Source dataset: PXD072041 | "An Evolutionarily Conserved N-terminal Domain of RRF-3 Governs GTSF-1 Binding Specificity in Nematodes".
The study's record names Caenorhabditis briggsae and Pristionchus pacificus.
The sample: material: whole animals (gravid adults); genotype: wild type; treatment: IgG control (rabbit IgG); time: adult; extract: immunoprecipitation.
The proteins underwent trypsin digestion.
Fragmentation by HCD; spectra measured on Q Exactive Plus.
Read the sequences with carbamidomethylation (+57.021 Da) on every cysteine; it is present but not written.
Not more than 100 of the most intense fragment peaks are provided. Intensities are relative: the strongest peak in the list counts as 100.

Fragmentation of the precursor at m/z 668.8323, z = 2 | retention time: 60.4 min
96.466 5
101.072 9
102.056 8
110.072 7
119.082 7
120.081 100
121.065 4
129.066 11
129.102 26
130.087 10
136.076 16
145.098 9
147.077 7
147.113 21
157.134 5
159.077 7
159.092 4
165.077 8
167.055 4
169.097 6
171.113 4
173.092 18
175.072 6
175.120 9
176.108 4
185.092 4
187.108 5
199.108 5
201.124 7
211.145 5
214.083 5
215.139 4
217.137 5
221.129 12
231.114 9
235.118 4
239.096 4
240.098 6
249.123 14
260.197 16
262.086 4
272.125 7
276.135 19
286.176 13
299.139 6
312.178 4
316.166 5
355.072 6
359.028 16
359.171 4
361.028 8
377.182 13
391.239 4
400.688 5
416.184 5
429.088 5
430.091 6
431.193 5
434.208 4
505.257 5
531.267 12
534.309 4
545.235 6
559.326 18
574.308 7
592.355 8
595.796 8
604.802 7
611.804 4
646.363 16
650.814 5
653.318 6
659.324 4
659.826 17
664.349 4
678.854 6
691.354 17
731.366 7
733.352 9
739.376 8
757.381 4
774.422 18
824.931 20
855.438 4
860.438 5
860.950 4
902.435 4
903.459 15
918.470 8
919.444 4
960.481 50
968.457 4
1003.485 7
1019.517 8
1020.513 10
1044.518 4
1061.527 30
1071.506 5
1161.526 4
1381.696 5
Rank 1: GAFTGEQSPAMLK, 0.99
Error: +0.6 ppm; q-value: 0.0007; Organism: Pristionchus pacificus; Observed mass: 1335.650 Da; Residues whose order the peaks leave open: G1-A2, P9-A10
Labelled peaks:
a2: 101.072
imm. E: 102.056
imm. F: 120.081
b2: 129.066
y1-H2O: 129.102
y1-NH3: 130.087
y1: 147.113
internal TG: 159.077
internal PA: 169.097
internal SP: 185.092
internal FT-CO: 221.129
internal FT-H2O: 231.114
internal FT: 249.123
y2: 260.197
b3: 276.135
b4-H2O: 359.171
b4: 377.182
y3: 391.239
b5: 434.208
y10²⁺: 531.267
b6-H2O: 545.235
y5: 559.326
y11-H2O²⁺: 595.796
y11²⁺: 604.802
y6: 646.363
precursor-H2O²⁺: 659.826
y7-NH3: 757.381
y7: 774.422
y8: 903.459
y9: 960.481
y10-NH3: 1044.518
y10: 1061.527